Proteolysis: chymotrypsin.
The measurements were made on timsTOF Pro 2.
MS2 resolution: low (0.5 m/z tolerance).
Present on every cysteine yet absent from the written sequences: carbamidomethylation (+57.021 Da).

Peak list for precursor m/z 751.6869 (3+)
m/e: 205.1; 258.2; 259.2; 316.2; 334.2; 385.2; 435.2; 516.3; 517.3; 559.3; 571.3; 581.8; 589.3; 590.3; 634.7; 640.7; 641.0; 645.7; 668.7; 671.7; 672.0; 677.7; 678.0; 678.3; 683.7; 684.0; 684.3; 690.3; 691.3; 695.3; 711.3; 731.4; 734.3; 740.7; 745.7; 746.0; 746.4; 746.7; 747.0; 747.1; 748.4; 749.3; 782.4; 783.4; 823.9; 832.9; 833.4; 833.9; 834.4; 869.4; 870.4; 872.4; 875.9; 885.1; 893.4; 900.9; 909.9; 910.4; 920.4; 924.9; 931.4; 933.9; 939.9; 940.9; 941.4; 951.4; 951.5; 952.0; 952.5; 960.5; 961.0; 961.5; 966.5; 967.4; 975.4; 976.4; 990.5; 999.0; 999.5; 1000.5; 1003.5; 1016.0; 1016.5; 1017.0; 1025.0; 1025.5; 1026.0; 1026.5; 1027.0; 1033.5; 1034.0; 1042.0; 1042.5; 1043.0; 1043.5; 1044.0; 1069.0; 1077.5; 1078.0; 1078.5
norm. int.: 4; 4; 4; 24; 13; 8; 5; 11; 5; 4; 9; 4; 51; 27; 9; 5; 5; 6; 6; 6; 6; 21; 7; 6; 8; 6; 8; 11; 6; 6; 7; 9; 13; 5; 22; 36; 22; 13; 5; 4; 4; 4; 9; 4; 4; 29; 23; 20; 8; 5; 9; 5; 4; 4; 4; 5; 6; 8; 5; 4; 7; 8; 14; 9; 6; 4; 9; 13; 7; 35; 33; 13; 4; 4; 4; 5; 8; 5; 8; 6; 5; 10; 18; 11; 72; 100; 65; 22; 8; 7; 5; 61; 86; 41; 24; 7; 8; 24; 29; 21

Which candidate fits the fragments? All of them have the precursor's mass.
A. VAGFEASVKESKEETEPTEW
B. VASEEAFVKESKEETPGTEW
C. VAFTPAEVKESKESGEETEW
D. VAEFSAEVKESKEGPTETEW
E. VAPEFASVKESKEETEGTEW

Result: B, VASEEAFVKESKEETPGTEW.

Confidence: near certain
Identified fragments: 205.1 y1; 258.2 b3; 316.2 y2-H2O; 334.2 y2; 435.2 y3; 516.3 b5; 571.3 y5-H2O; 589.3 y5; 690.3 y6; 691.3 y6 13C; 734.3 b7; 746.0 precursor-H2O+++; 782.4 b14++; 832.9 b15++; 833.4 b8; 869.4 y15++; 909.9 b17++; 933.9 y16++; 951.5 b18-H2O++; 960.5 b18++; 1016.0 b19-H2O++; 1025.5 b19++; 1042.5 y18++; 1078.0 y19++